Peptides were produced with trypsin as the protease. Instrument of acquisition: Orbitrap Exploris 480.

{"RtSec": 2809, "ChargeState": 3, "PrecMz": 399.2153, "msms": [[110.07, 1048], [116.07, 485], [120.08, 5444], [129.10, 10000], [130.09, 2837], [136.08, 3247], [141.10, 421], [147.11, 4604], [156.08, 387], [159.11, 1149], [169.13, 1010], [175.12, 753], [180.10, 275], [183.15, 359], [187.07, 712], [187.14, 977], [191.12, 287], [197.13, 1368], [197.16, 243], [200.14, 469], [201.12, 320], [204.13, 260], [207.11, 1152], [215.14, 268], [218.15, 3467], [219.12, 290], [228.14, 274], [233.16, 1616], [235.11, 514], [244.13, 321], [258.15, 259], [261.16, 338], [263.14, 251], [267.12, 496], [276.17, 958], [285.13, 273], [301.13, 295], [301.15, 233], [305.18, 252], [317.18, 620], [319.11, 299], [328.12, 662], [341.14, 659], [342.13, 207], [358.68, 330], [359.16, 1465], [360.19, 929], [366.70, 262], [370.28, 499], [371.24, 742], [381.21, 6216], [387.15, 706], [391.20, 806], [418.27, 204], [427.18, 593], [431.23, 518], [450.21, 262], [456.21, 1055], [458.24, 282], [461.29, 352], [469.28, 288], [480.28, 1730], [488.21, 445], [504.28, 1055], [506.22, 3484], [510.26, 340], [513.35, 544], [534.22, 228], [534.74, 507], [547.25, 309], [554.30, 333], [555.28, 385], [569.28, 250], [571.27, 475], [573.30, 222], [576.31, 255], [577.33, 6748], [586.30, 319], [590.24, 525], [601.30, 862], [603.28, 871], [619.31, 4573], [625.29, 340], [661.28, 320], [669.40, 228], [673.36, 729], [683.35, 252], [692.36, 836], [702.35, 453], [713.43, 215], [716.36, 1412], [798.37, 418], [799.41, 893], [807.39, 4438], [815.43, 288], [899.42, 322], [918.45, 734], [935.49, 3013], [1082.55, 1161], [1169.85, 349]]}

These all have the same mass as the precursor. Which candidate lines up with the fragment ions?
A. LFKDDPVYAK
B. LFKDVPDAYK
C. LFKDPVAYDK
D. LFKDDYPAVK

(A)
Matches among the b and y ions: 15 for A, 9 for B, 7 for C and 10 for D.

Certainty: confident
Peak identities: 120.08 = imm F, 129.10 = y1-H2O+, 130.09 = y1-NH3+, 136.08 = imm Y, 147.11 = y1+, 169.13 = int. PV-CO, 197.13 = int. PV, 200.14 = y2-H2O+, 201.12 = y2-NH3+, 207.11 = int. YA-CO, 218.15 = y2+, 233.16 = a2+, 235.11 = int. YA, 244.13 = b4-NH3++, 261.16 = b2+, 263.14 = int. VY, 276.17 = int. FK, 301.15 = b5-H2O++, 328.12 = int. DDP, 358.68 = b6++, 359.16 = int. KDD, 360.19 = int. PVY, 371.24 = b3-H2O+, 381.21 = y3+, 391.20 = int. FKD, 427.18 = int. DDPV, 431.23 = int. PVYA, 456.21 = int. KDDP, 480.28 = y4+, 504.28 = b4+, 506.22 = int. FKDD, 577.33 = y5+, 601.30 = b5-H2O+, 619.31 = b5+, 692.36 = y6+, 716.36 = b6+, 807.39 = y7+, 815.43 = b7+, 918.45 = y8-NH3+, 935.49 = y8+, 1082.55 = y9+